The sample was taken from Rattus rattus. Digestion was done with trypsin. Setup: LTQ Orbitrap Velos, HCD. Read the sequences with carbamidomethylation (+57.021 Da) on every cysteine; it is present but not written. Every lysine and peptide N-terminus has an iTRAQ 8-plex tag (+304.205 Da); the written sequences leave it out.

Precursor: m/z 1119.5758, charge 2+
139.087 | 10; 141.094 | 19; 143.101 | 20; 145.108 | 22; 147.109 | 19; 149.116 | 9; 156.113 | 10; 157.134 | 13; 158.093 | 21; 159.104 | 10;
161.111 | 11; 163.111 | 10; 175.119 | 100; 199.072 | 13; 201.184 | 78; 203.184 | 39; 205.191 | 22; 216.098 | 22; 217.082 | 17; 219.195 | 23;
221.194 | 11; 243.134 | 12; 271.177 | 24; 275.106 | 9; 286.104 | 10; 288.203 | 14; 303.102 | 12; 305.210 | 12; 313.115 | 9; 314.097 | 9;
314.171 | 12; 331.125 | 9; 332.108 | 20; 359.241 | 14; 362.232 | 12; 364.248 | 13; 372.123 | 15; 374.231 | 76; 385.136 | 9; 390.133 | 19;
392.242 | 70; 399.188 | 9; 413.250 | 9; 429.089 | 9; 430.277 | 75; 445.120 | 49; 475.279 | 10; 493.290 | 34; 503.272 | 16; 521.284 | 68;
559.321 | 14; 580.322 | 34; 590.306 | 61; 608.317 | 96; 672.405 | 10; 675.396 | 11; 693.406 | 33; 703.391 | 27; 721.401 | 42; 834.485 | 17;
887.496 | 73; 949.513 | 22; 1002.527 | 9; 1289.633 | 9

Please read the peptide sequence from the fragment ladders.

Given a precursor m/z of 1119.5758 and a charge of 2+, the neutral mass equals 2237.137 Da.

y ions read from the C-terminal end; the starting point is water plus a proton (19.018):
y1 175.119: +156.101 = R
y2 288.203: +113.084 = L/I
y3 359.241: +71.038 = A
y4 430.277: +71.036 = A
y5 559.321: +129.044 = E
y6 672.405: +113.084 = L/I
y8 887.496: +215.091 = a gap that could be N + T, or Q + S
y9 1002.527: +115.031 = D
y 1289.633: +287.106 = an unassigned stretch
From: last y ion; to: whole peptide (MH+); difference: 948.51 = an unassigned stretch

b fragments, read from the N-terminus, starting with one proton (1.007):
b1 392.242: +391.235 = S with the terminal +304.21
b2 521.284: +129.042 = E
b3 608.317: +87.033 = S
b4 721.401: +113.084 = L/I
b5 834.485: +113.084 = L/I
b6 949.513: +115.028 = D

These singly charged ions give only part of the sequence: SESLLD{287.106}D{215.091}LEAALR. I and L are not distinguished.

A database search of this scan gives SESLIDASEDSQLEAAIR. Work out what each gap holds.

287.106: ASE, 287.112 by calculation
215.091: SQ, 215.091 by calculation
Whole peptide: calculated 2237.133 Da, measured 2237.137.

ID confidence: near certain, 99%
Fragment annotation: 175.12: y1, 288.20: y2, 359.24: y3, 430.28: y4, 559.32: y5, 672.41: y6, 887.50: y8, 1002.53: y9, 1289.63: y12, 392.24: b1, 521.28: b2, 608.32: b3, 721.40: b4, 834.49: b5, 949.51: b6, 158.09: y1-NH3, 271.18: y2-NH3, 413.25: y4-NH3, 503.27: b2-H2O, 590.31: b3-H2O, 703.39: b4-H2O, 364.25: a1, 493.29: a2, 580.32: a3, 693.41: a4, 199.07: int ES-H2O, 216.10: int SQ, 217.08: int ES, 243.13: int LE, 313.12: int DSQ-H2O, 314.10: int SED-H2O, 314.17: int LEA, 331.13: int DSQ, 332.11: int SED, 305.21: tag ion